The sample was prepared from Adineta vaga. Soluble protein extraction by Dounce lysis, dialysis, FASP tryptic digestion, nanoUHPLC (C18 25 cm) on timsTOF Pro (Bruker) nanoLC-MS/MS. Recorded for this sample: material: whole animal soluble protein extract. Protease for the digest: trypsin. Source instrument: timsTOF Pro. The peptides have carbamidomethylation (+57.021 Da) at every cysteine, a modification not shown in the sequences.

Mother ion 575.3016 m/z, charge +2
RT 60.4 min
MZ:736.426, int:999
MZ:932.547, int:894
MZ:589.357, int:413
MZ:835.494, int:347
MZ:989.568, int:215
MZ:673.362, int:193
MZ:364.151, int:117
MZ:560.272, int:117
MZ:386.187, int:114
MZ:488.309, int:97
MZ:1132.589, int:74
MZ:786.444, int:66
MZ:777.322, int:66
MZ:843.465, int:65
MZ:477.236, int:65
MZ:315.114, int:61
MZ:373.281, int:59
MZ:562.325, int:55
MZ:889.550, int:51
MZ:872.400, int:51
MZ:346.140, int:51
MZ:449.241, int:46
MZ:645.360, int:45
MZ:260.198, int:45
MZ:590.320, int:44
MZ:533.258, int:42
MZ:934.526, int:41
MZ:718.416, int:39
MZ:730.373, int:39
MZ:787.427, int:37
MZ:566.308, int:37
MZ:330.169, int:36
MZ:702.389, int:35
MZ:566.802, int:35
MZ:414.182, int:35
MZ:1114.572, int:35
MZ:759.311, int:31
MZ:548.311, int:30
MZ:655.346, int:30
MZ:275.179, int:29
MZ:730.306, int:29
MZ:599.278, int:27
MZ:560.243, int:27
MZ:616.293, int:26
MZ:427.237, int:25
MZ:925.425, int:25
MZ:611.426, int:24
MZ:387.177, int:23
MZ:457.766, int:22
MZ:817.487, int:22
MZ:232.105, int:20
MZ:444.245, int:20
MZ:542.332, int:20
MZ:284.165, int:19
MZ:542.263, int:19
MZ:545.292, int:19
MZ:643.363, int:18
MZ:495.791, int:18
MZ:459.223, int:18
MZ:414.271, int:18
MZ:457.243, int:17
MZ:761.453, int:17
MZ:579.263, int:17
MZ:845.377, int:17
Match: CGPVFTELVK
Conf.: secure
Could also be: -
Mods: only the fixed ones
Bond coverage: 6 of 9
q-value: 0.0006
Fragment ions: 315.114 -> b(3), 386.187 -> a(4), 414.182 -> b(4), 477.236 -> internal VFTE, 488.309 -> y(4), 589.357 -> y(5), 718.416 -> y(6)-H2O, 736.426 -> y(6), 817.487 -> y(7)-H2O, 835.494 -> y(7), 932.547 -> y(8), 989.568 -> y(9)